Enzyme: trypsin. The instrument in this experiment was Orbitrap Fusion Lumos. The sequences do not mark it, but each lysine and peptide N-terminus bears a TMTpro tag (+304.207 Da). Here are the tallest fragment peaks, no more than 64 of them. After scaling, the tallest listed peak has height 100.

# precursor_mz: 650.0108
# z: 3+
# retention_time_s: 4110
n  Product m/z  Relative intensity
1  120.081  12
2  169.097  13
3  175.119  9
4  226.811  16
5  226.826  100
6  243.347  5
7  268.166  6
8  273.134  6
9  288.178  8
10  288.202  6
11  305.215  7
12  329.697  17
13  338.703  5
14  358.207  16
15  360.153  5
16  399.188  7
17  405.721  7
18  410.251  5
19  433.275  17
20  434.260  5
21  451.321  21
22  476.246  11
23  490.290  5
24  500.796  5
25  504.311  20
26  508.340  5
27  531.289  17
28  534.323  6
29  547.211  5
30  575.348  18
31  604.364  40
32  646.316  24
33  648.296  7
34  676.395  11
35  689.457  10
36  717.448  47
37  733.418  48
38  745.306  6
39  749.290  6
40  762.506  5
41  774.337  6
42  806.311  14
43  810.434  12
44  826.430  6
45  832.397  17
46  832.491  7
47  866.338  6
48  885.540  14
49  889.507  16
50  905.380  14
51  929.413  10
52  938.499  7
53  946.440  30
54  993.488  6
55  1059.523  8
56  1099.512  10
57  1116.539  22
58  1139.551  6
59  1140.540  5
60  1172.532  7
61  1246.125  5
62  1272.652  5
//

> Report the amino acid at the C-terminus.
R, that is, arginine.

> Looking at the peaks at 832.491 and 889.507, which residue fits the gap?
It works out to 57.016, which fits glycine (G) (residue mass 57.021).

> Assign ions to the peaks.
175.119  y1
288.202  y2
531.289  y4
646.316  y5
832.397  y6
946.440  y7
1059.523  y8
1116.539  y9
433.275  b1
504.311  b2
575.348  b3
676.395  b4
733.418  b5
832.491  b6
889.507  b7
929.413  y7-NH3
1099.512  y9-NH3
305.215  whole tag

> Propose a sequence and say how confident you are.
QAATGVGLNWDENLR
Confidence: 99%

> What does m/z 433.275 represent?
m/z 433.275 is due to b1, that is, the first residue (Q), charge 1+.

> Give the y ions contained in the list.
y1, y2, y4, y5, y6, y7, y8 and y9.